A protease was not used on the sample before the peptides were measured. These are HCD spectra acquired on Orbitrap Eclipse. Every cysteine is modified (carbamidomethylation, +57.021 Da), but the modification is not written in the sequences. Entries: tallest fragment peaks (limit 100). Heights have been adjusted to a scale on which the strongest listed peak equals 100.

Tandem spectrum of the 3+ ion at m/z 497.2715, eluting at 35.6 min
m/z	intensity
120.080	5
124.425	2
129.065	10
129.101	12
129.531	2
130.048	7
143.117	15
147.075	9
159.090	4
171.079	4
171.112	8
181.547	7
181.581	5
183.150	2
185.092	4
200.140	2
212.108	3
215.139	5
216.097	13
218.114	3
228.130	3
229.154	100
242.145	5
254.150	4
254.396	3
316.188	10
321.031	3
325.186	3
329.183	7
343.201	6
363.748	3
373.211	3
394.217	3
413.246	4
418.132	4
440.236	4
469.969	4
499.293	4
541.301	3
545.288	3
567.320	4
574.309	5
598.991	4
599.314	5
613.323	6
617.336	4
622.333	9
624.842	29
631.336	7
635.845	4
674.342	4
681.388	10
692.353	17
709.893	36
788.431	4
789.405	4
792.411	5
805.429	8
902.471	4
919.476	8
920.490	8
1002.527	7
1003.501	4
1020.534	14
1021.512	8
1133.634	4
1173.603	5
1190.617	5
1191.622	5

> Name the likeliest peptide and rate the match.
AGITNLKKCSTSPL
Est. probability: 99%
Other candidates: none found

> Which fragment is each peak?
y2 +PL = 229.154, y3 +S = 316.188, y7 = 792.411, y8 +K = 920.490, y10 2+ +NL = 574.309, y11 2+ +T = 624.842, y12 2+ +I = 681.388, y13 2+ +G = 709.893, b2 +AG = 129.065, b3 +I = 242.145, b4 +T = 343.201, b12 2+ = 631.336, y8-H2O = 902.471, b4-H2O = 325.186, b12-H2O 2+ = 622.333, int. GI = 171.112, int. SP = 185.092, int. IT = 215.139, int. TN = 216.097, int. ITN = 329.183

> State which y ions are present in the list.
y2, y3, y7, y8, y10, y11, y12 and y13.

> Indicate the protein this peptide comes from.
Lactotransferrin (LTF, P02788), residues 688 to 701.

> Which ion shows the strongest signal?
Identity of m/z 229.154: y2 - the last 2 residues (PL), charge 1+.

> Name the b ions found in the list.
b2, b3, b4 and b12.